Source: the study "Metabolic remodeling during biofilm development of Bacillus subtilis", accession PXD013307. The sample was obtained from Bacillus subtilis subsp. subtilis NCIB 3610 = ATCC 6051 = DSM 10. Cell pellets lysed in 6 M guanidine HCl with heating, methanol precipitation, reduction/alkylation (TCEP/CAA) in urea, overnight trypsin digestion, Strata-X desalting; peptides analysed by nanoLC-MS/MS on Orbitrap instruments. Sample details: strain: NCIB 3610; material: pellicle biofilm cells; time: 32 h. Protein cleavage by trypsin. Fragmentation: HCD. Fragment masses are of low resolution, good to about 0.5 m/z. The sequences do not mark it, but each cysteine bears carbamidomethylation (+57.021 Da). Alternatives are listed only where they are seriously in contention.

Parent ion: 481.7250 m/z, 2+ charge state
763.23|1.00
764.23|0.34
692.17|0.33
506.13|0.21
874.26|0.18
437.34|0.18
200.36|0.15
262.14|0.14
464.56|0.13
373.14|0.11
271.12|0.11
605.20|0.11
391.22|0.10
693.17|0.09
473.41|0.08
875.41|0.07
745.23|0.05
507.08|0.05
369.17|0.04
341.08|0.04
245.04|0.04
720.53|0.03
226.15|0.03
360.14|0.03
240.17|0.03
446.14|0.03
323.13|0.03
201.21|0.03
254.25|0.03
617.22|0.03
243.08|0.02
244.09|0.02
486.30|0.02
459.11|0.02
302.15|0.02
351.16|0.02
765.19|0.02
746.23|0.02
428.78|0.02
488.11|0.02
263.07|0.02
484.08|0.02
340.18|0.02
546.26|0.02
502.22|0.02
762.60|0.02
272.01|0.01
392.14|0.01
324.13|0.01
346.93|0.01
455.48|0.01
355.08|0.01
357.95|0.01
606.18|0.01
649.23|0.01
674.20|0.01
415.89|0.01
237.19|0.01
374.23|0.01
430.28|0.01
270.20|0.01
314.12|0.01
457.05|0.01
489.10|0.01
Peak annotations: 243.08 is a3, 262.14 is y2, 271.12 is b3, 341.08 is b4-NH3, 373.14 is y3-H2O or y7-H2O++, 391.22 is y3, 392.14 is y3 isotope, 437.34 is y8-H2O++, 446.14 is y8++, 506.13 is y4, 507.08 is y4 isotope, 605.20 is y5, 606.18 is y5 isotope, 692.17 is y6, 693.17 is y6 isotope, 745.23 is y7-H2O, 763.23 is y7, 764.23 is y7 isotope, 874.26 is y8-NH3, 875.41 is y8-NH3 isotope
Call: AQASVDEDK
Est. probability: 0.99
Competing matches: n/a
Molecular formula: C38H63N11O18; Matched intensity: 73%; Backbone bonds with an ion: 7 of 8; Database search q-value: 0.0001; Species: Bacillus subtilis; Observed mass: 961.435 Da; Residues whose order the peaks leave open: D8-K9